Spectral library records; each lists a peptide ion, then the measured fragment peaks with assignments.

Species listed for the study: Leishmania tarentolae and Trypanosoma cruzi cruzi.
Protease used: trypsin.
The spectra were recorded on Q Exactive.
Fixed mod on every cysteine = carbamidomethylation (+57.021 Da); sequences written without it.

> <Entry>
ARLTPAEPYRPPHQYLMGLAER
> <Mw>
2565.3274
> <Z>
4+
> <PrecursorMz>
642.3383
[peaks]
176.0199 (78) 178.0532 (626) 180.0489 (65) 210.0255 (1000) 211.1184 (83)(b2-NH3) 212.0216 (104) 212.0411 (59) 217.1379 (59) 224.7413 (58) 256.3350 (55)
260.0412 (76) 264.1348 (97)(int(QY-CO)) 292.1277 (64)(int(QY)) 298.1395 (75)(int(PAE)) 358.1708 (56)(y3-NH3) 375.1995 (115)(y3) 417.2248 (119)(int(PYR)) 426.0125 (126) 442.2778 (337)(b4) 488.2844 (129)(y4)
528.2749 (62)(y5-NH3) 539.2866 (80) 545.3039 (815)(y5) 578.3168 (80)(b10(2+)) 582.3714 (89)(a6) 610.3693 (500)(b6) 676.3455 (946)(y6) 711.4205 (95)(a7) 729.9050 (85) 739.4103 (518)(b7)
741.4084 (56) 743.8997 (228)(b13(2+)) 770.4605 (90) 789.4297 (611)(y7) 914.4725 (120)(y15(2+)) 952.4877 (530)(y8) 1080.5333 (80) 1105.7804 (66) 1791.7577 (66) 2209.6067 (81)
Confidence: near certain, 99%

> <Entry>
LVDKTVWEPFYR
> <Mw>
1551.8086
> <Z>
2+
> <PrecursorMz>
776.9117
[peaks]
107.3444 (71) 115.3624 (69) 123.9892 (80) 129.1023 (591) 134.9930 (73) 157.1332 (193) 167.5284 (70) 175.1189 (254)(y1) 178.0530 (134) 185.1647 (389)(a2)
185.1789 (58) 210.0245 (650) 213.1595 (225)(b2) 214.0903 (60) 225.9947 (60) 226.1187 (356) 244.1285 (448)(int(DK)) 278.2663 (65) 327.1636 (76) 328.1841 (128)(b3)
357.6045 (86) 405.7510 (69) 456.2834 (188)(b4) 503.6878 (79) 521.3084 (90) 557.3318 (110)(b5) 565.2737 (114)(y4-NH3) 582.3015 (739)(y4) 613.3199 (111)(y9(2+)) 638.3906 (130)(b6-H2O)
670.8333 (182)(y10(2+)) 711.3457 (230)(y5) 897.4234 (941)(y6) 988.6005 (90) 996.4942 (658)(y7) 1079.5402 (164)(y8-H2O) 1097.5417 (1000)(y8) 1225.6345 (156)(y9) 1340.6599 (354)(y10)
Confidence: near certain, 99%

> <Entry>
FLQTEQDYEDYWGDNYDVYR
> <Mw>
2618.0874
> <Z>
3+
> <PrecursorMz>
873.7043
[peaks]
182.8484 (58) 187.0862 (104) 210.0253 (190) 212.1031 (67)(int(QT-H2O)) 230.1130 (65)(int(QT)) 233.1644 (212)(a2) 235.0589 (58) 251.1027 (117) 261.1595 (97)(b2) 293.1122 (61)(int(YE))
338.1829 (147)(y2) 389.2218 (71)(b3) 408.1393 (82)(int(DYE)) 430.2029 (57) 437.2508 (216)(y3) 490.2606 (79)(b4) 552.2813 (122)(y4) 601.2972 (77)(b5-H2O) 715.3381 (103)(y5) 829.3842 (197)(y6)
862.3920 (68)(b7) 944.4174 (178)(y7) 1001.4332 (1000)(y8) 1004.0122 (57) 1187.5051 (273)(y9) 1211.4562 (65) 1269.5219 (111)(b10) 1536.0239 (81) 1955.6166 (70) 2160.6113 (78)
Confidence: near certain, 99%

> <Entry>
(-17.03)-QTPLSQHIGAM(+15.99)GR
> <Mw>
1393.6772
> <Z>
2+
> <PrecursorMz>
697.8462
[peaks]
104.6498 (309) 110.0714 (290)(immonium H) 111.4620 (249) 121.2359 (238) 129.1022 (527) 136.0759 (349) 139.5713 (290) 175.1198 (319)(y1) 178.0533 (302) 183.1485 (446)
187.2539 (277) 209.1034 (785) 210.0255 (1000) 225.0430 (385) 226.1183 (655) 239.0943 (466) 251.1473 (347) 298.1743 (313)(int(PLS)) 299.0639 (328) 310.1387 (306)(b3)
443.2360 (479)(y5-CH4SO) 507.2338 (987)(y5) 510.2542 (288)(b5) 620.3118 (478)(y6) 648.8127 (390) 657.8132 (384) 665.8434 (778)(prec-CH4SO(2+)) 693.3747 (475)(y7-CH4SO) 757.3673 (699)(y7) 775.3759 (457)(b7)
885.4617 (919) 941.9865 (449) 972.8280 (356) 1122.5548 (316)
Confidence: near certain, 99%